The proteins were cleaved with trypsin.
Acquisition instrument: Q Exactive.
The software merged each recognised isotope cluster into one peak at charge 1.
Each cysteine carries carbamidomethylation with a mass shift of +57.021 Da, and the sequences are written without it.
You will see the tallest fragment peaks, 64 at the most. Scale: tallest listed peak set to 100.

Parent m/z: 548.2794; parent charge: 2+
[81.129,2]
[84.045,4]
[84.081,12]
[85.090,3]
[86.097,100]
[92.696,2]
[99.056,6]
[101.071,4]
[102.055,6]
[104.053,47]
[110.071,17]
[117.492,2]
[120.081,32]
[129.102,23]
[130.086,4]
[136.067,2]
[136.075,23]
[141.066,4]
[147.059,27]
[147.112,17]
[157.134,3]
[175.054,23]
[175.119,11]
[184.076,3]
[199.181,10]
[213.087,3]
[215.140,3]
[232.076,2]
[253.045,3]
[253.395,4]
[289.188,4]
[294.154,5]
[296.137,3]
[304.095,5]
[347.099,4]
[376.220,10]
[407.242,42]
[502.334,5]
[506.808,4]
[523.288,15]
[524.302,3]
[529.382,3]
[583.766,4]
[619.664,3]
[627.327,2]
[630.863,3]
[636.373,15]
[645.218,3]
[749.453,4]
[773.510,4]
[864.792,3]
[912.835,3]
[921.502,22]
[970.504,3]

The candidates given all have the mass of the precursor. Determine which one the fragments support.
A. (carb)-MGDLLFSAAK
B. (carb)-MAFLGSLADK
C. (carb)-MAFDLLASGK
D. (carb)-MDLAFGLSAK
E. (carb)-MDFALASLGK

Answer: A

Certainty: very likely
Fragment matches:
147.112 → y1
289.188 → y3
376.220 → y4
523.288 → y5
636.373 → y6
749.453 → y7
921.502 → y9
175.054 → b1
232.076 → b2
347.099 → b3
129.102 → y1-H2O
130.086 → y1-NH3
147.059 → a1
84.081 → imm. K-NH3
86.097 → imm. L/I
104.053 → imm. M
120.081 → imm. F